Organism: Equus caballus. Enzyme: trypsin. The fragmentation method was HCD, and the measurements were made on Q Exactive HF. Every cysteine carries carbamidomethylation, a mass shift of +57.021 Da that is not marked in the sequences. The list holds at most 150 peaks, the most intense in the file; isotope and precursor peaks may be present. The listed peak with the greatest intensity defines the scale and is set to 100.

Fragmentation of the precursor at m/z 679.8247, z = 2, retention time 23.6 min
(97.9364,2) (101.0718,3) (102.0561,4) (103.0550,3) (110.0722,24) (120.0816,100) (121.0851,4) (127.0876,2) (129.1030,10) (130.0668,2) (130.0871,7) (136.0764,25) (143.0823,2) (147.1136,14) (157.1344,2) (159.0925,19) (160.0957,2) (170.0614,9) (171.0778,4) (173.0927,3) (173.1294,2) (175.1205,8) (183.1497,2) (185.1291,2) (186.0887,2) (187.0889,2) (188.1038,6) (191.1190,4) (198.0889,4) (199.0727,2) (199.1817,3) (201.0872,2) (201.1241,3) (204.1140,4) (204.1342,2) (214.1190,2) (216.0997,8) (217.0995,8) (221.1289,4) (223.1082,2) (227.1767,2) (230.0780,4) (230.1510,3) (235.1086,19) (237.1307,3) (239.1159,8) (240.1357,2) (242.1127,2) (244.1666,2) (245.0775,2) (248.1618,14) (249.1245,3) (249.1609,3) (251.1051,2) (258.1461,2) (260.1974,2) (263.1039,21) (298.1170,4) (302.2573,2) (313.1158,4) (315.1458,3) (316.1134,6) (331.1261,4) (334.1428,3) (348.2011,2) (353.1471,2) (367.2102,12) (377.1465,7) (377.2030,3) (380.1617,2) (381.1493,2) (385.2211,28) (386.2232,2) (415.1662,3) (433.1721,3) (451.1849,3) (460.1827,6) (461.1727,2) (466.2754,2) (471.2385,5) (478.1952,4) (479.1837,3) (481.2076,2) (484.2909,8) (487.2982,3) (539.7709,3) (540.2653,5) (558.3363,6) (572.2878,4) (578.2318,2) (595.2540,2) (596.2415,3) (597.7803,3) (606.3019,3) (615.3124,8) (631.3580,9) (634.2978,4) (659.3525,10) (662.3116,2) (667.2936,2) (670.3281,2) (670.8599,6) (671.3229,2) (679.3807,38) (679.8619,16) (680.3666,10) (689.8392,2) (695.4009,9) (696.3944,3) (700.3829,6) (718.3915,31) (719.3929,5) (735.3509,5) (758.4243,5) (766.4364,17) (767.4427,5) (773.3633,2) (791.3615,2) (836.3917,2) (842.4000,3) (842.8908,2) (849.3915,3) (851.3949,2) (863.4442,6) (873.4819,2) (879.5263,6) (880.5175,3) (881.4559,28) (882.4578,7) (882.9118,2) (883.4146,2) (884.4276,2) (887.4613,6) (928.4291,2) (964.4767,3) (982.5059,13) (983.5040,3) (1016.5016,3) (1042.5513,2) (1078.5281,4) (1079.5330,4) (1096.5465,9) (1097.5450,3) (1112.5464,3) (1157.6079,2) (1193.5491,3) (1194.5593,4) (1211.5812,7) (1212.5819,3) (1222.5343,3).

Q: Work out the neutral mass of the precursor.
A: The m/z less the proton mass (1.00728), all multiplied by 2, is 1357.635 Da.

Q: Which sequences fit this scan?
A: FDNTYSFVHTK (confidence 99%)

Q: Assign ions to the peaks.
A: 110.0722 (imm. H) | 120.0816 (imm. F) | 121.0851 (imm. F isotope) | 129.1030 (y1-H2O) | 130.0871 (y1-NH3) | 136.0764 (imm. Y) | 147.1136 (y1) | 188.1038 (internal-NT-CO) | 198.0889 (internal-NT-H2O) | 216.0997 (internal-NT) | 223.1082 (internal-YS-CO) | 230.0780 (internal-DN) | 230.1510 (y2-H2O) | 235.1086 (a2) | 239.1159 (internal-HT) | 248.1618 (y2) | 251.1051 (internal-YS) | 263.1039 (b2) | 313.1158 (internal-DNT-H2O) | 331.1261 (internal-DNT) | 367.2102 (y3-H2O) | 377.1465 (b3) | 385.2211 (y3) | 386.2232 (y3 isotope) | 460.1827 (b4-H2O) | 461.1727 (b4-NH3) | 466.2754 (y4-H2O) | 471.2385 (internal-SFVH) | 478.1952 (b4) | 484.2909 (y4) | 539.7709 (y9-H2O 2+) | 540.2653 (y9-NH3 2+) | 597.7803 (y10-NH3 2+) | 631.3580 (y5) | 700.3829 (y6-H2O) | 718.3915 (y6) | 719.3929 (y6 isotope) | 863.4442 (y7-H2O) | 881.4559 (y7) | 882.4578 (y7 isotope) | 982.5059 (y8) | 983.5040 (y8 isotope) | 1078.5281 (y9-H2O) | 1079.5330 (y9-H2O isotope) | 1096.5465 (y9) | 1097.5450 (y9 isotope) | 1194.5593 (y10-NH3) | 1211.5812 (y10) | 1212.5819 (y10 isotope)

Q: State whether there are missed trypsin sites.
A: None were missed.